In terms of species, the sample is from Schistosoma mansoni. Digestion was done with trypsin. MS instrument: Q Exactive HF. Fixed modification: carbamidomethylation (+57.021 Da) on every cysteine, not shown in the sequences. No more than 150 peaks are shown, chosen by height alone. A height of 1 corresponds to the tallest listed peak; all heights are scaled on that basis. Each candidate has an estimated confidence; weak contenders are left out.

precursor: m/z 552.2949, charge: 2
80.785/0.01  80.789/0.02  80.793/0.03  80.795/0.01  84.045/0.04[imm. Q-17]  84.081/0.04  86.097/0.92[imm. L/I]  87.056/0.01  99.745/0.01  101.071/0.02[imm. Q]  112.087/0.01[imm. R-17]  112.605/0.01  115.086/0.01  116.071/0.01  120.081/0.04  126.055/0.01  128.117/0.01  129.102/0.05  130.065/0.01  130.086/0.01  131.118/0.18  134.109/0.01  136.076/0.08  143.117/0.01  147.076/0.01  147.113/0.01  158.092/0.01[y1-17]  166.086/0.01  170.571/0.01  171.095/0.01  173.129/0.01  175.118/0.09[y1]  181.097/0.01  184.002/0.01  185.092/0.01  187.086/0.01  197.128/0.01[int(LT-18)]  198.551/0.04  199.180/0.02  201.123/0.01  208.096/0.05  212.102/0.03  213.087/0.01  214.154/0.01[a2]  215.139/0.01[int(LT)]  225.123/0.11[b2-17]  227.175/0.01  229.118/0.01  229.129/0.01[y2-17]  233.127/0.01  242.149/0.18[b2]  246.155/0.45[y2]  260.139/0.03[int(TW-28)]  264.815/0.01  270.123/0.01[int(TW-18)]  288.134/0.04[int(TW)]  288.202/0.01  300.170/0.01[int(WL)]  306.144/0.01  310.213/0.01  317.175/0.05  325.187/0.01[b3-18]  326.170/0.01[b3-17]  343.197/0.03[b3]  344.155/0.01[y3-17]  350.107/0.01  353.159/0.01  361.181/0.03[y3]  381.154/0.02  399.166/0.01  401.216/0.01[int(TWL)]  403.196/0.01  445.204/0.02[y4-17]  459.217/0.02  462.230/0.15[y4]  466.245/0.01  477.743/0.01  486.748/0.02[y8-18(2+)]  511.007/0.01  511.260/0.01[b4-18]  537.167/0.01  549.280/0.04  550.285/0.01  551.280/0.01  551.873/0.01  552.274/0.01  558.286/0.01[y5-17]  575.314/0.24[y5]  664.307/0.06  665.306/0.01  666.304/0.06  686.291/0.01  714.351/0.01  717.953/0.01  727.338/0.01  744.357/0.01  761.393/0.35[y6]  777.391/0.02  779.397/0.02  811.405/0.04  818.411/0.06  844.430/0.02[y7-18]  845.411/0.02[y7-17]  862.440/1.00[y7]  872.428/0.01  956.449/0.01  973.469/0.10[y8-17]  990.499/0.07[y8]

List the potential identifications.
IQTWLTDAR - 99%

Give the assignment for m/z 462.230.
The peak at m/z 462.230 is assigned to y4, which represents the last 4 residues (TDAR), charge 1+.